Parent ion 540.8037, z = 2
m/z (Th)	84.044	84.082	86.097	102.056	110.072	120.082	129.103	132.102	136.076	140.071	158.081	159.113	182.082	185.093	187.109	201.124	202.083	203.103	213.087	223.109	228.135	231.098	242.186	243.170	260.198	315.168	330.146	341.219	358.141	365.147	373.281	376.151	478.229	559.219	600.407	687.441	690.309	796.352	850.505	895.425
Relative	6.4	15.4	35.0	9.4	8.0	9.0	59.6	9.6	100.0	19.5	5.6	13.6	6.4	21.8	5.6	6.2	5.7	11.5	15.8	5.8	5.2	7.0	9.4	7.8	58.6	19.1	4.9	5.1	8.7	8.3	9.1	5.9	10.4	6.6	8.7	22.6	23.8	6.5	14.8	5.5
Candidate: ETYSNLIKL
Match probability: 0.99
Calculated mass: 1079.5863 Da
Error: +6.1 ppm
Matched intensity: 69%
Cleavages seen: 6 of 8
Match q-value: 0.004
Protein's organism: Homo sapiens
Observed mass: 1079.593 Da
Fragment annotation:
84.04 → immonium E-H2O
84.08 → immonium K-NH3
86.10 → immonium L/I
102.06 → a1
132.10 → y1
136.08 → immonium Y
202.08 → int. SN
203.10 → a2
213.09 → b2-H2O
228.14 → int. NL
231.10 → b2
242.19 → y2-H2O
243.17 → y2-NH3
260.20 → y2
315.17 → int. SNL
341.22 → int. NLI
365.15 → int. YSN
373.28 → y3
376.15 → b3-H2O
478.23 → int. YSNL
600.41 → y5
687.44 → y6
690.31 → b6-H2O
850.51 → y7

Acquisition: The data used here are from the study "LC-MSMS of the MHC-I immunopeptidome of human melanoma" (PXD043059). Species of origin: Homo sapiens. Sample conditions: extract: MHC class I immunoprecipitated peptides. The peptides went into the measurement without being digested by a protease. Acquisition instrument: orbitrap.